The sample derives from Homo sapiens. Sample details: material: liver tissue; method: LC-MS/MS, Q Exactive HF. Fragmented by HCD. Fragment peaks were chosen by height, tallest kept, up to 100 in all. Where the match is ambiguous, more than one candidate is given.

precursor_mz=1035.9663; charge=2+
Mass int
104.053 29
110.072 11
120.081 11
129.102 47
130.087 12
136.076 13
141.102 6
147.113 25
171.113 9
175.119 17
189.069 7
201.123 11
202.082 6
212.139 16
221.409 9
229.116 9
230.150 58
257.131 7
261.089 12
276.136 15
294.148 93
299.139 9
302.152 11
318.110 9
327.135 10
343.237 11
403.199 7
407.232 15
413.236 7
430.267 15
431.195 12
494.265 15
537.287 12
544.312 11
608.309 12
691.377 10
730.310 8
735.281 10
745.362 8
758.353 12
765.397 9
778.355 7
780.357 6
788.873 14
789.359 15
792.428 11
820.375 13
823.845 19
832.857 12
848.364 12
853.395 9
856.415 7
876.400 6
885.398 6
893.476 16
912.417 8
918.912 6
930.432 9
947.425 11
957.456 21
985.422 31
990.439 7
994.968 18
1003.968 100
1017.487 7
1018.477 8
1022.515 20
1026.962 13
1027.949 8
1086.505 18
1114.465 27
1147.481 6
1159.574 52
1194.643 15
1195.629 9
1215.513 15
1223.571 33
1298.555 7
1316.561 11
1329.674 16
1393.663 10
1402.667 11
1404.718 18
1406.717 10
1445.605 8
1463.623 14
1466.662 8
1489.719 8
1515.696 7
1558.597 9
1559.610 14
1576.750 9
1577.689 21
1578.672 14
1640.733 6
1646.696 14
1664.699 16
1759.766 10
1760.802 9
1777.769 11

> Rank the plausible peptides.
LGMESC(cam)GIHETTFNSIM(ox)K (prob. 99%)

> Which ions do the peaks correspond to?
104.053 -> immonium M, 110.072 -> immonium H, 120.081 -> immonium F, 129.102 -> y1-H2O, 130.087 -> y1-NH3, 147.113 -> y1, 171.113 -> b2, 189.069 -> internal GM, 201.123 -> internal SI, 202.082 -> internal NS, 230.150 -> y2-CH4SO, 261.089 -> internal ME, 276.136 -> y2-H2O, 294.148 -> y2, 302.152 -> b3, 318.110 -> internal GME, 403.199 -> a4, 407.232 -> y3, 430.267 -> y4-CH4SO, 431.195 -> b4, 494.265 -> y4, 544.312 -> y5-CH4SO, 608.309 -> y5, 691.377 -> y6-CH4SO, 735.281 -> b7, 792.428 -> y7-CH4SO, 823.845 -> b15-H2O++, 832.857 -> b15++, 848.364 -> b8, 853.395 -> y15-CH4SO++, 856.415 -> y7, 876.400 -> y15-H2O++, 885.398 -> y15++, 893.476 -> y8-CH4SO, 985.422 -> b9, 1003.968 -> parent-CH4SO++, 1022.515 -> y9-CH4SO, 1026.962 -> parent-H2O++, 1086.505 -> y9, 1114.465 -> b10, 1159.574 -> y10-CH4SO, 1215.513 -> b11, 1223.571 -> y10, 1298.555 -> b12-H2O, 1316.561 -> b12, 1329.674 -> y12-CH4SO, 1393.663 -> y12, 1445.605 -> b13-H2O, 1463.623 -> b13, 1489.719 -> y13-CH4SO, 1576.750 -> y14-CH4SO, 1577.689 -> b14, 1640.733 -> y14, 1646.696 -> b15-H2O, 1664.699 -> b15, 1759.766 -> b16-H2O, 1777.769 -> b16

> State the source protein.
Actin, cytoplasmic 2 (ACTG1, P63261), residues 267 to 284 (shared; other genes: 5).

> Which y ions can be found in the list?
y1, y2, y3, y4, y5, y7, y9, y10, y12, y14 and y15.